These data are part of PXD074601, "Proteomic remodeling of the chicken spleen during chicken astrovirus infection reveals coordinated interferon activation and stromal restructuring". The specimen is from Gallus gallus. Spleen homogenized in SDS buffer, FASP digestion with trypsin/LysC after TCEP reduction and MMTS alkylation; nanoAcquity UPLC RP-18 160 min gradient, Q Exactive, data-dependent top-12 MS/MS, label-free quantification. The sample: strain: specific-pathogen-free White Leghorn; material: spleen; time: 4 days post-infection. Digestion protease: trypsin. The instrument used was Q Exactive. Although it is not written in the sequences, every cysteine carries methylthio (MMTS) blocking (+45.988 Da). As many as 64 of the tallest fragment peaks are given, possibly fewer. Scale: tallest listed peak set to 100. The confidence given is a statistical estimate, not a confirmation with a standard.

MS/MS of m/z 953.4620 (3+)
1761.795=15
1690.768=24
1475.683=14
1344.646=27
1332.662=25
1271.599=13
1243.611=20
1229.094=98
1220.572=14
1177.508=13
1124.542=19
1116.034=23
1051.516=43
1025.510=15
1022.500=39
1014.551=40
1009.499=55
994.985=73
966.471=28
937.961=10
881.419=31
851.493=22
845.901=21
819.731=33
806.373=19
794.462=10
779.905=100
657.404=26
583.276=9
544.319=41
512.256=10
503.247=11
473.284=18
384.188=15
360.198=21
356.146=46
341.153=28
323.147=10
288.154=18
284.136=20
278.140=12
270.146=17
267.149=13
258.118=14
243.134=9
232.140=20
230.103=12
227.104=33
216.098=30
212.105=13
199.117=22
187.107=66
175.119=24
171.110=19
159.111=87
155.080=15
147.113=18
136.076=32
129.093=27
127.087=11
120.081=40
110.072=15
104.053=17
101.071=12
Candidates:
* SVTNPEELGGLASQMTNDYGHLALQGR, probability 0.99
Modifications: none
Formula: C120H192N36O43S
Calculated mass: 2857.3665 Da
Precursor mass error: -0.8 ppm
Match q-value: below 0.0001
Fragment annotation: 1229.09: y23^2, 159.11: a2, 994.99: y19^2, 187.11: b2, 356.15: internal PEE, 1051.52: y20^2, 544.32: y5, 1014.55: y9, 227.10: internal PE, 136.08: imm. Y, 881.42: y16^2, 216.10: internal TN, 966.47: y18^2, 1344.65: y12, 657.40: y6, 175.12: y1, 1690.77: y15, 1116.03: y21^2, 851.49: y8, 360.20: y3, 845.90: y15^2, 1243.61: y11, 232.14: y2, 473.28: y4, 288.15: b3, 270.15: b3-18, 104.05: imm. M, 110.07: imm. H, 384.19: b4-18, 1475.68: y13, 1220.57: y23-17^2, 101.07: imm. Q, 937.96: y17^2, 794.46: y7, 243.13: internal EL